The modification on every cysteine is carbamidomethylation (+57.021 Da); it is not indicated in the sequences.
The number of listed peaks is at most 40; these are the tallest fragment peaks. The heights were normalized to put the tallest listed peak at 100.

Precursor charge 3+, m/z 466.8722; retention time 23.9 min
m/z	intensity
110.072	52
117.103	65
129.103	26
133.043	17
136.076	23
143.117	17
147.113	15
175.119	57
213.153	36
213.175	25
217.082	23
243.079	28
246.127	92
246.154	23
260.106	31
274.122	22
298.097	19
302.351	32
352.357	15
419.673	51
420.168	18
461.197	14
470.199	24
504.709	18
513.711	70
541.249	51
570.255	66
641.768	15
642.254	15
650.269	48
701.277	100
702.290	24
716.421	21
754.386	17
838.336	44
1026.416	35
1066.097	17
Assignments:
y5	701.277
internal-CI-CO	246.127
y8(2+)	513.711
y9(2+)	570.255
y1	175.119
imm H	110.072
y6(2+)	419.673
y4	541.249
y10(2+)	650.269
y6	838.336
y8	1026.416
b2	260.106
y7(2+)	470.199
internal-CI	274.122
internal-HC	298.097
y8-H2O(2+)	504.709
imm C(cam)	133.043
precursor-NH3(3+)	461.197
Rank 1: VCISTHCHNDR (confidence 0.99)
Mods: only the fixed ones
Mass error: +1.4 ppm
Backbone bonds with an ion: 8 of 10
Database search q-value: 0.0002
Neutral mass: 1397.595 Da
Residues the ladder does not order: H8-D10

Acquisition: The sample material stems from Saccharomyces cerevisiae. Complexome profiling of yeast mitochondria: digitonin-solubilised mitochondrial protein assemblies were separated by blue native gel electrophoresis, the gel lane was cryo-sliced into 0.3 mm slices and each slice was analysed by quantitative LC-MS to build abundance-mass profiles for the mitochondrial proteome. The profiles were used to find assemblies and quality-control factors at the protein import gate. Sample details: material: isolated mitochondria; extract: digitonin-solubilised protein complexes, blue native gel slice; fraction: gel slice 113. The protein sample was treated with trypsin for digestion. Which instrument? Orbitrap Exploris 480.